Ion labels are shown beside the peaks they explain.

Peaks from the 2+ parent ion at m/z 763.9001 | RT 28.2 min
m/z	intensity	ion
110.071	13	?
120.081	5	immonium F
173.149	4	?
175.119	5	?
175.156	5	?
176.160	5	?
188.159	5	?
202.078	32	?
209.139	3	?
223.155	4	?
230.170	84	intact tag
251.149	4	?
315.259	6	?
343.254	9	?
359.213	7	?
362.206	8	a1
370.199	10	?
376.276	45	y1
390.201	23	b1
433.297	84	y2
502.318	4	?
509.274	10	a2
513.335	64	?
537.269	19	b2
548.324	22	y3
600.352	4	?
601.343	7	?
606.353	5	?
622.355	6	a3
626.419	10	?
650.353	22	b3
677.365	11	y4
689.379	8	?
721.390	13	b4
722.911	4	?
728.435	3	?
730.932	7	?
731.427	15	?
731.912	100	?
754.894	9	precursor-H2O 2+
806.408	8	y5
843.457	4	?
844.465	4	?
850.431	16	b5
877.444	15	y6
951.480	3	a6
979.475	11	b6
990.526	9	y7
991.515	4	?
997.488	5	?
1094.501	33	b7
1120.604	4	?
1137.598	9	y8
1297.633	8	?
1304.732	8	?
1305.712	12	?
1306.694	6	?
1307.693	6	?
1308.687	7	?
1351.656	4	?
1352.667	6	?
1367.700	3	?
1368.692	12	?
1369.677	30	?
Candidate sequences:
- [+229.1629]-C[+57.0215]FLAEEN[+0.9840]GK[+229.1629] 0.99
Modifications: a TMT 6/10/11-plex tag on the N-terminus, carbamidomethylation on C1, deamidation on N7 and a TMT 6/10/11-plex tag on K9
Elemental formula: C61[13C]8H109N13[15N]2O21S
Monoisotopic mass: 1525.7852 Da
Intensity explained: 50%
Backbone bonds with an ion: 8 of 8
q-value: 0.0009
Neutral mass: 1525.786 Da
Residues the ladder does not order: none

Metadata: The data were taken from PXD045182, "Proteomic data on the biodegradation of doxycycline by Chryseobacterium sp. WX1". The sample is from Chryseobacterium sp. P567. Recorded for this sample: strain: WX1; material: cells; time: 24 h; medium: doxycycline degradation medium. Protease: trypsin. Spectra from Orbitrap Exploris 480, fragmentation method HCD.